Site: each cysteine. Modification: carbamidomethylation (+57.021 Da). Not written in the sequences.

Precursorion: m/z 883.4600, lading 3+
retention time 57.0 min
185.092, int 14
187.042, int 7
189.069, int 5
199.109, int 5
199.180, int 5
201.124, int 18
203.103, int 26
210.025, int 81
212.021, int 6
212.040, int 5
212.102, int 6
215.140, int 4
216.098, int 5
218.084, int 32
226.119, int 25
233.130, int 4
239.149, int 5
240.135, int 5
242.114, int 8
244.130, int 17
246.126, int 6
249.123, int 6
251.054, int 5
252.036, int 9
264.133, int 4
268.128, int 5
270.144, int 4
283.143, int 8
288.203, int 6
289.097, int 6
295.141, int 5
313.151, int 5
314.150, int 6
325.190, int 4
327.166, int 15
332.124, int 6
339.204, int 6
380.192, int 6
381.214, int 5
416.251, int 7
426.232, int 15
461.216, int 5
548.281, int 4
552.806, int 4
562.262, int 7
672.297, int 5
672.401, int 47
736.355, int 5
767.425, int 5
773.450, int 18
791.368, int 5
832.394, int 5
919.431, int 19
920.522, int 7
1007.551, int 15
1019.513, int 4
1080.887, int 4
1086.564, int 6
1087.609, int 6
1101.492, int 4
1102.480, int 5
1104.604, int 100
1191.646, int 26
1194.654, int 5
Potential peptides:
* GVSLSPGPGASVTSM(+15.99)LSPSFTPTSVIR | 80%
* GVSLSPGP(+15.99)GASVTSMLSPSFTPTSVIR | 5%
* GVSLSP(+15.99)GPGASVTSMLSPSFTPTSVIR | 5%
Positional isomers that this scan does not fully resolve.
Protein match: Eukaryotic translation initiation factor 4E nuclear import factor 1 S homeolog isoform X1 (eif4enif1.S, A0A8J1LRY4); Position in protein: 698-724; Precursor neutral mass: 2647.358 Da
Identified fragments (best match): 212.10 int GPG; 216.10 int GAS; 226.12 b3-H2O; 242.11 int SPG; 244.13 b3; 288.20 y2; 313.15 int PGAS; 339.20 b4-H2O; 380.19 int PGPGA; 426.23 b5-H2O; 552.81 y10^2; 672.40 y6; 773.45 y7; 920.52 y8; 1007.55 y9; 1104.60 y10; 1191.65 y11

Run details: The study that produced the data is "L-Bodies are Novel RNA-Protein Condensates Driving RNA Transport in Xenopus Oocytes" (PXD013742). Material from Xenopus laevis was analysed. Proteolysis was carried out with trypsin. Note that the instrument was Q Exactive.